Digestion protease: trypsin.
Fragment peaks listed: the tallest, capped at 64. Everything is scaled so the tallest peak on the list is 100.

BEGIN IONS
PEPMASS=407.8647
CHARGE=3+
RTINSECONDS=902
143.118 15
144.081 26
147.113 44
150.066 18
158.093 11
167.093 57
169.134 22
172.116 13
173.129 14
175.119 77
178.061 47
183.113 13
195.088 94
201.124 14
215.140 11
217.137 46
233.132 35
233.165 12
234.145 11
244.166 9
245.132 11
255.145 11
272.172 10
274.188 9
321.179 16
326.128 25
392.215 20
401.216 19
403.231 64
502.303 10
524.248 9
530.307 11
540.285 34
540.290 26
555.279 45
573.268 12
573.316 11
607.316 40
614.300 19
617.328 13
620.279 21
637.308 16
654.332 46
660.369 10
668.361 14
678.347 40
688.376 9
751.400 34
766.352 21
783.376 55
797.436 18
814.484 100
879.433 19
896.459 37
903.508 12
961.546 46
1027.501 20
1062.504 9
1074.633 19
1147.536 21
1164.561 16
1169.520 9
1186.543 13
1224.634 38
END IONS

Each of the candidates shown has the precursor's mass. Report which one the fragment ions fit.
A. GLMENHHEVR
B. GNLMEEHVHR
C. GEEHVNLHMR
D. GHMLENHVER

D
Ion types: b and y; matched: 5 for A, 2 for B, 2 for C and 10 for D.

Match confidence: 99%
Fragment annotation:
158.093  y1-NH3
167.093  a2
175.119  y1
195.088  b2
326.128  b3
403.231  y3
540.290  y4
637.308  y5-NH3
654.332  y5
766.352  y6-NH3
783.376  y6
879.433  y7-NH3
896.459  y7
1027.501  y8
1147.536  y9-NH3
1164.561  y9